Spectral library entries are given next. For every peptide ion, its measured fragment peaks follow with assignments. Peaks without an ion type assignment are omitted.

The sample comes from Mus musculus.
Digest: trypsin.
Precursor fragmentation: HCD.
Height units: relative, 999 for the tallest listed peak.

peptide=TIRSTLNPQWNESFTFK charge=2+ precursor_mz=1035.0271
101.071 55 immonium Q
120.081 405 immonium F
129.102 528 y1-H2O
130.087 485 y1-NH3
147.113 523 y1
159.092 115 immonium W
187.145 102 a2
226.119 115 internal PQ
235.108 71 internal SF
276.171 83 y2-H2O
294.181 352 y2
301.130 98 internal WN
371.241 62 b3
395.229 218 y3
524.286 65 y4-H2O
542.297 92 y4
629.328 81 y5
644.412 87 a6
672.402 108 b6
758.449 78 a7
786.447 999 b7
872.413 98 y7
983.560 98 a9
1011.563 441 b9
1026.021 98 p-H2O++
1169.642 101 a10
1197.631 115 b10
1283.593 75 y10
Match probability: 99%

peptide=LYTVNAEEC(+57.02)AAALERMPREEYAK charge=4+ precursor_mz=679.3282
102.055 90 immonium E
129.102 405 y1-H2O
130.086 150 y1-NH3
133.043 43 immonium C(cam)
136.076 999 immonium Y
147.113 200 y1
158.093 118 internal NA-CO
173.092 43 internal AE-CO
186.087 121 internal NA
186.124 32 internal VN-CO
201.087 34 internal AE
201.124 203 y2-NH3
214.119 66 internal VN
218.150 32 y2
237.124 36 internal YT-CO
247.108 54 internal YT-H2O
249.160 588 a2
265.118 48 internal YT
277.155 176 b2
315.129 55 internal NAE
315.167 49 internal TVN
360.192 78 b3-H2O
378.202 61 b3
590.302 34 y9++
746.679 41 y19+++
746.883 61 y12++
782.405 77 y13++
817.920 84 y14++
889.423 38 y15-NH3++
892.447 31 y7
897.936 202 y15++
953.447 48 y16-H2O++
953.941 62 y16-NH3++
962.457 203 y16++
1026.978 155 y17++
1062.497 112 y18++
1111.010 48 y19-NH3++
1119.517 138 y19++
Match probability: 99%